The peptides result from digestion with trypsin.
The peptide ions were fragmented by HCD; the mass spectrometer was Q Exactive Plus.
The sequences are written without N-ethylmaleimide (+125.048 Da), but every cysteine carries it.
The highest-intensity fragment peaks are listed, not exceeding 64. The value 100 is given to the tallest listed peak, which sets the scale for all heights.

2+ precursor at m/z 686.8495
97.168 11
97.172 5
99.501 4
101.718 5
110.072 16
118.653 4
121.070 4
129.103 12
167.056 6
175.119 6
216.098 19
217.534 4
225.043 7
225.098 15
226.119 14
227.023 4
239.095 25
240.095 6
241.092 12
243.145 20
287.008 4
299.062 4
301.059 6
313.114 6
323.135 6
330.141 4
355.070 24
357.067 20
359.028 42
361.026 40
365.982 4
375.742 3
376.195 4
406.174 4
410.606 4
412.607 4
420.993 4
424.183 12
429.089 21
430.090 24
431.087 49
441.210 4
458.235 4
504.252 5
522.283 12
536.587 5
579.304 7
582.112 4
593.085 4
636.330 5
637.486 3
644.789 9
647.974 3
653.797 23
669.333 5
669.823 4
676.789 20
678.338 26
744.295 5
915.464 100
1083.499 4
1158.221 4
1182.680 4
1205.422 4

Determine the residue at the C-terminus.
R, arginine.

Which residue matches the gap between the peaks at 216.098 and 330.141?
The residue matching the gap of 114.043 is asparagine (N), residue mass 114.043.

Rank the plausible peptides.
TNNKPNSIQNSR
Reliability: confident, 99%

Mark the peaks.
175.119 (y1), 216.098 (b2), 313.114 (b3-NH3), 330.141 (b3), 376.195 (y3), 441.210 (b4-NH3), 458.235 (b4), 504.252 (y4), 522.283 (y9^2+), 579.304 (y10^2+), 636.330 (y11^2+), 669.333 (b6), 678.338 (parent-NH3^2+), 915.464 (y8)

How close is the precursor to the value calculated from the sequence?
That is an error of -0.8 ppm, since the calculated m/z is 686.8500.

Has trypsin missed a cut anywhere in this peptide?
None were missed.

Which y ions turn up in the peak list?
y1, y3, y4, y8, y9, y10 and y11.

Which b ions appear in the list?
b2, b3, b4 and b6.